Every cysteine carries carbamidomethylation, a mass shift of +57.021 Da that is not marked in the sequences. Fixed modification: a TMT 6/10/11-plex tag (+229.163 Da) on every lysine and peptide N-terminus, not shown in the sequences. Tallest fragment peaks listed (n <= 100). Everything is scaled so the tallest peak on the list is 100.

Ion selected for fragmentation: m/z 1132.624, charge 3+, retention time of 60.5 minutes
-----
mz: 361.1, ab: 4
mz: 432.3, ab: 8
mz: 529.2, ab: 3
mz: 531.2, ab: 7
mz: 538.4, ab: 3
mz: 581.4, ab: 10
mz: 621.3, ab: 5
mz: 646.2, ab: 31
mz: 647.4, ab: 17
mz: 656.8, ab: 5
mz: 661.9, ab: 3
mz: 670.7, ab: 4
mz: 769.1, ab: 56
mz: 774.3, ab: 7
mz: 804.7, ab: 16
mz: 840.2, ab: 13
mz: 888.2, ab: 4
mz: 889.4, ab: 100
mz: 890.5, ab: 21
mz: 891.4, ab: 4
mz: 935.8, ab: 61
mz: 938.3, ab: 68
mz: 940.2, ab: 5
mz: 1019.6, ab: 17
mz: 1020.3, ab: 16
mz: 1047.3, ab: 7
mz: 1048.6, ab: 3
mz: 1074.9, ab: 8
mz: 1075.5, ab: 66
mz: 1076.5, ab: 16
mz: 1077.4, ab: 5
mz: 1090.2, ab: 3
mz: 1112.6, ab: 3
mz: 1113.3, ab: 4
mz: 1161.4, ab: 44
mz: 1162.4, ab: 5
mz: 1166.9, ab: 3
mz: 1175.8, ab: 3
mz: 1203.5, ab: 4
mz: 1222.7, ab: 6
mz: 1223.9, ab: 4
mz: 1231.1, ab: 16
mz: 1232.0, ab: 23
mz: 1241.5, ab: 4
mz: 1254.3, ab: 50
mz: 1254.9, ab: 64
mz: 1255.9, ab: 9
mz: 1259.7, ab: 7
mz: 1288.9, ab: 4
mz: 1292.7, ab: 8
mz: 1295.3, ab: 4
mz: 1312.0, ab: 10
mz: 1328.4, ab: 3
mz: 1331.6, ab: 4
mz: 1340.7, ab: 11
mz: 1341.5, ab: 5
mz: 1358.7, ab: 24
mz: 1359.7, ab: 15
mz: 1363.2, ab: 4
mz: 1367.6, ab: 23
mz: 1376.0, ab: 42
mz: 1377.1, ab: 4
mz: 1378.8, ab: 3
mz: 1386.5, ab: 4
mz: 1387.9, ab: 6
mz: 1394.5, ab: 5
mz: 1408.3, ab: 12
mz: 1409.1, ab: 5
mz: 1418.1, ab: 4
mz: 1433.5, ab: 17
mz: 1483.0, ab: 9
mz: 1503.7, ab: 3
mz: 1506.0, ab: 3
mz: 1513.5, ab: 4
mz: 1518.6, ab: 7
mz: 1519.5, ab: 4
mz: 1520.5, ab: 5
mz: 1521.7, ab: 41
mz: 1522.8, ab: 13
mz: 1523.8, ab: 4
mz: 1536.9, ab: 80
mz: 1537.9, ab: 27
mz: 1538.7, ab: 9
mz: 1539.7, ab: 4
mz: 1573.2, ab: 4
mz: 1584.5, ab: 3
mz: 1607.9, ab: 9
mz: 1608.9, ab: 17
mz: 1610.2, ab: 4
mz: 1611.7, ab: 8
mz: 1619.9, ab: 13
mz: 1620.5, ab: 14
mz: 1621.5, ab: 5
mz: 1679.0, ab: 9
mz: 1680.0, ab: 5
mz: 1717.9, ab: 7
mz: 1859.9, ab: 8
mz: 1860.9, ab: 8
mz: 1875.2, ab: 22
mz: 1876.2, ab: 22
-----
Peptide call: MAVDQDWPSVYPVAAPFKPSAVPLPVR
Assignment confidence: very high, 99%
Modifications: only the fixed ones
Molecular formula: C154[13C]8H249N35[15N]2O40S
Calculated monoisotopic mass: 3394.8517 Da
Share of listed intensity explained: 69%
Bond coverage: 19 of 26
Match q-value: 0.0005
Protein's organism: Homo sapiens
Precursor neutral mass: 3394.850 Da
Residues whose order the peaks leave open: P12-V13, P16-F17, P19-V22, P23-L24, P25-V26
Labelled peaks:
mz,ion
361.1,b1
432.3,b2
581.4,y5
646.2,b4
647.4,b4+i
769.1,y12^2
804.7,y13^2
840.2,y14^2
889.4,b6
890.5,b6+i
938.3,y16^2
1019.6,y17^2
1075.5,b7
1076.5,b7+i
1112.6,y19^2
1161.4,y20^2
1231.1,b18^2
1241.5,b9-H2O
1254.3,y21^2
1259.7,b9
1292.7,y10
1312.0,y22^2
1340.7,b10-H2O
1341.5,b10-H2O+i
1358.7,b10
1359.7,b10+i
1376.0,y23^2
1408.3,b22^2
1433.5,y24^2
1483.0,y25^2
1503.7,b11-H2O
1513.5,b24^2
1521.7,b11
1522.8,b11+i
1536.9,y12
1537.9,y12+i
1607.9,y13
1611.7,b26^2
1679.0,y14
1680.0,y14+i
1717.9,b13
1859.9,b15
1860.9,b15+i
1875.2,y16
1876.2,y16+i

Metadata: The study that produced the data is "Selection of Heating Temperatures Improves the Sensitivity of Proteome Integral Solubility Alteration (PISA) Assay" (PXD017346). organism=Homo sapiens. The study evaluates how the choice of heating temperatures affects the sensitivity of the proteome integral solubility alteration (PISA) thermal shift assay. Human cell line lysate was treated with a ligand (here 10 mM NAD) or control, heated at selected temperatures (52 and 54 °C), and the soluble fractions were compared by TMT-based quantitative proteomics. Experimental condition: material: cell line lysate. Peptides were generated by digestion with trypsin. Instrument: Orbitrap Fusion (fragmentation by CID). Low-resolution MS/MS; allow 0.5 m/z on fragment masses.